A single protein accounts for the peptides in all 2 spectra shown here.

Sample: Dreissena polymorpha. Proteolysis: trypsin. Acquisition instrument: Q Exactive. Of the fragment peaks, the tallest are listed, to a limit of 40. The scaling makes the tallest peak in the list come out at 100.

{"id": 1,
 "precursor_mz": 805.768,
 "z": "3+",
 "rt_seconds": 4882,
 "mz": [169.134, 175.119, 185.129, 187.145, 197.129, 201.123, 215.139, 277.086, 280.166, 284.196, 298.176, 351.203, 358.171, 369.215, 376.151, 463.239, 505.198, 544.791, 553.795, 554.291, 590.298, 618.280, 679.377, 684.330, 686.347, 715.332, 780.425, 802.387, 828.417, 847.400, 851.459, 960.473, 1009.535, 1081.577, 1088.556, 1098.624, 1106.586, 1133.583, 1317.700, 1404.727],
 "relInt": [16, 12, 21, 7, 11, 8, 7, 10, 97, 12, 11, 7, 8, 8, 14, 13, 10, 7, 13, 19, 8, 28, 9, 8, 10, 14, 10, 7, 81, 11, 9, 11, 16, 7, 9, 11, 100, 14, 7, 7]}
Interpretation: M(ox)EVELPLPVTALPGTATANAYIK
Estimated probability: 99%
Ion assignments:
y11+: 1106.586
int(PVT-H2O): 280.166
b7+: 828.417
b5+: 618.280
int(AL): 185.129
y10+: 1009.535
int(PV-CO): 169.134
b6+: 715.332
b3+: 376.151
y11++: 553.795
int(PVT): 298.176
int(PV): 197.129
y7+: 780.425
b2+: 277.086
b4+: 505.198
y8+: 851.459
y6+: 679.377
int(VT): 201.123
int(ATAN): 358.171
int(PVTA): 369.215
y11-H2O++: 544.791

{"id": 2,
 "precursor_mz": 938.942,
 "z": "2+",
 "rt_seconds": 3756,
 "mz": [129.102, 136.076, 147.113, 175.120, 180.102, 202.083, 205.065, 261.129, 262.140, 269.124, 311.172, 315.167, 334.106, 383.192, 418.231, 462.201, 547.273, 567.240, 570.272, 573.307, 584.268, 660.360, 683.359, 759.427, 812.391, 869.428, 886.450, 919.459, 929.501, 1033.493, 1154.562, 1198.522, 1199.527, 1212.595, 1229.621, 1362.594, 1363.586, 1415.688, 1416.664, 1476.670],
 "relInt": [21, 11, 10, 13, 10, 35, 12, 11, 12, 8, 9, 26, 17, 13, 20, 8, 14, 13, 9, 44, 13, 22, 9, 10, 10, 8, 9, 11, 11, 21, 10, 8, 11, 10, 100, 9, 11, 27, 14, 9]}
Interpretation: SNLM(ox)GEPVNC(cam)VLEGVDK
Estimated probability: 99%
Ion assignments:
y11+: 1229.621
b2+: 202.083
y13+: 1415.688
b3+: 315.167
y6+: 660.360
y9+: 1033.493
y1-H2O+: 129.102
y4+: 418.231
int(M(ox)GE): 334.106
y5+: 547.273
b6-CH4SO+: 584.268
int(GEPV): 383.192
y2+: 262.140
int(M(ox)G): 205.065
y8+: 919.459
int(LM(ox)): 261.129
b11-H2O+: 1199.527
y11-NH3+: 1212.595
y1+: 147.113
y7+: 759.427
int(PVNC(cam)V): 570.272
int(PVNC(cam)VL): 683.359
int(PVN): 311.172
b4+: 462.201

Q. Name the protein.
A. Alpha-2-macroglobulin domain-containing protein (DPMN_187017, A0A9D4DPQ8).

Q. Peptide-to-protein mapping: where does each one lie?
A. MEVELPLPVTALPGTATANAYIK (577-599), SNLMGEPVNCVLEGVDK (600-616).

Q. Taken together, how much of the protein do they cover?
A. Covered: 40 of 946 residues = 4%.